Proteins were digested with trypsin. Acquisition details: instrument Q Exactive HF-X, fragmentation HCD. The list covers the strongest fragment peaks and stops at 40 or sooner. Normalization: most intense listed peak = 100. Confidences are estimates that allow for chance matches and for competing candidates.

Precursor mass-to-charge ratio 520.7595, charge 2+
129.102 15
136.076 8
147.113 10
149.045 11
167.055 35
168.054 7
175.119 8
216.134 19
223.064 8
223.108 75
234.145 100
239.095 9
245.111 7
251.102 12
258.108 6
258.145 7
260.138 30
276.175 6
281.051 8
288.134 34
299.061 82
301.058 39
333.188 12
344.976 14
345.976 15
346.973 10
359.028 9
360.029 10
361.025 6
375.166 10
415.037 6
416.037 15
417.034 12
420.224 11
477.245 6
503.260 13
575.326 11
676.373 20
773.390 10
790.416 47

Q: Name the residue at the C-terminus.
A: That is arginine (R).

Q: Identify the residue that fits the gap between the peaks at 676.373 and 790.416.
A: The gap is 114.043, which matches asparagine (N), residue mass 114.043.

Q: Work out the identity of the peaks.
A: y1+ = 175.12; y3+ = 333.19; y4+ = 575.33; y5+ = 676.37; y6+ = 790.42; y7++ = 477.25; b2+ = 251.10; y6-NH3+ = 773.39; a2+ = 223.11; imm. Y = 136.08

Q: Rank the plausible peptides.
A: SYNTK[GG]SAR (prob. 99%)

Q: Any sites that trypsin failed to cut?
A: The peptide contains none.

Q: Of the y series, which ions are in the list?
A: y1, y3, y4, y5, y6 and y7.

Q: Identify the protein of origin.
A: Large ribosomal subunit protein eL34 (A0A0F7SRT2), residues 12 to 19.